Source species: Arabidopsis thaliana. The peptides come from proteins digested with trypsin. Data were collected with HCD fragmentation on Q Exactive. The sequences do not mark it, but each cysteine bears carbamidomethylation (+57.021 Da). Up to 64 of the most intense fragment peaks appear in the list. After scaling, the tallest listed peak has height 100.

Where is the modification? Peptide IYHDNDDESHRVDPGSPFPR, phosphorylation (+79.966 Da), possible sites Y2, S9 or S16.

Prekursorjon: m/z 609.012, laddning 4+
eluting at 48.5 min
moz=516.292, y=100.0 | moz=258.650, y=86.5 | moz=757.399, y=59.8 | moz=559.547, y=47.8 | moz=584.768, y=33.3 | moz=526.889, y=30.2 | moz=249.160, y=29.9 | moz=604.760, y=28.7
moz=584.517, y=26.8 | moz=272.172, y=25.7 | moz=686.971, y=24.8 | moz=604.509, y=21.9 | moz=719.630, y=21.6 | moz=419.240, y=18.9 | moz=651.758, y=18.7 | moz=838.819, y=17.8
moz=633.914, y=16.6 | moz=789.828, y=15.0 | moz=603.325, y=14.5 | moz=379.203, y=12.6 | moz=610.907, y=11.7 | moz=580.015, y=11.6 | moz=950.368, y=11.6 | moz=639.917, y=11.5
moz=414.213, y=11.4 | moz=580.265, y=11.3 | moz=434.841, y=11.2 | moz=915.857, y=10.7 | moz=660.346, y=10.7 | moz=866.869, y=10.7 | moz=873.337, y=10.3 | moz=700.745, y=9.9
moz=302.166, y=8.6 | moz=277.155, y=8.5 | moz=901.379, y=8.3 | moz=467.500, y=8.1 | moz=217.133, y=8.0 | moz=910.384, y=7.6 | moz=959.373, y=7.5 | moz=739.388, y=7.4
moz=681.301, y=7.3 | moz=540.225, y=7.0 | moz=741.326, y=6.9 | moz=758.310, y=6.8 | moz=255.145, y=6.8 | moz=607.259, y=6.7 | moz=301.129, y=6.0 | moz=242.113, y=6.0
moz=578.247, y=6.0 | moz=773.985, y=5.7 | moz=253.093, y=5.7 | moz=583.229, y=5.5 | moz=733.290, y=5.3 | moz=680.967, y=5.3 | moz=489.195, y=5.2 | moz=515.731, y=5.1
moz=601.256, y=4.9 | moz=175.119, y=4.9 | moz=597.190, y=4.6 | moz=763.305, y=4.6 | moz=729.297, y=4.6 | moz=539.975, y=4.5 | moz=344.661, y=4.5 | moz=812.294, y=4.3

What is seen for b3+ at 414.213, y18+++ at 719.630 and b7+ at 873.337 fits S9 and does not fit Y2. The signal assigned to b13+++ at 559.547, y7+ at 757.399 and b13++ at 838.819 is compatible with S9 and not with S16. Modification site S9, peptide IYHDNDDES[+79.9663]HRVDPGSPFPR.

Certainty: 0.99
Peak annotations:
175.119 → y1+
272.172 → y2+
419.240 → y3+
516.292 → y4+
258.650 → y4++
603.325 → y5+
302.166 → y5++
660.346 → y6+
757.399 → y7+
379.203 → y7++
719.630 → y18+++
539.975 → y18++++
773.985 → y19+++
277.155 → b2+
414.213 → b3+
758.310 → b6+
873.337 → b7+
838.819 → b13++
559.547 → b13+++
915.857 → b15++
610.907 → b15+++
959.373 → b16++
639.917 → b16+++
255.145 → y2-NH3+
739.388 → y7-H2O+
789.828 → b13-H3PO4++
866.869 → b15-H3PO4++
910.384 → b16-H3PO4++
950.368 → b16-H2O++
249.160 → a2+
584.517 → p-H3PO4++++
604.509 → p-H2O++++
604.760 → p-NH3++++
242.113 → int. PGS
253.093 → int. HD
301.129 → int. YH
540.225 → y18++++ isotope
584.768 → p-H3PO4++++ isotope